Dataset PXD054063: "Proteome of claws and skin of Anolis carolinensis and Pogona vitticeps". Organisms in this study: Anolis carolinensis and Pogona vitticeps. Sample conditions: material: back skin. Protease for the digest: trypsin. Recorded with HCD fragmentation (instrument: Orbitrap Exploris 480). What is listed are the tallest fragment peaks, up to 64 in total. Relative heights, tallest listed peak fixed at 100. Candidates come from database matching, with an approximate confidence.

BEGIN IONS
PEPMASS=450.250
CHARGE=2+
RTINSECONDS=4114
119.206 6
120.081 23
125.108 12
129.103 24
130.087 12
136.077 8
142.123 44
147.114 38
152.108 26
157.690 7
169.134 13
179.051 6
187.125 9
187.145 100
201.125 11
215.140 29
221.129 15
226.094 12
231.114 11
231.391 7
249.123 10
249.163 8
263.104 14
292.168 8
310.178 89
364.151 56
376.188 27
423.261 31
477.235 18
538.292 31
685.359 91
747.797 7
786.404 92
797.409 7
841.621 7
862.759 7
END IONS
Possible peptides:
1) LTFDIYK (confidence 99%)
Molecular formula: C44H66N8O12
Theoretical neutral mass: 898.4800 Da
Backbone bonds with an ion: 6 of 6
Stretches of unproven order: none
Fragment ions: y1 (147.114); y2 (310.178); y3 (423.261); y4 (538.292); y5 (685.359); y6 (786.404); b2 (215.140); b4 (477.235); y1-H2O (129.103); y1-NH3 (130.087); y2-H2O (292.168); a2 (187.145); int(TF-CO) (221.129); int(TF-H2O) (231.114); int(TF) (249.123); int(FD) (263.104); int(TFD) (364.151); int(FDI) (376.188); F immonium (120.081); Y immonium (136.077)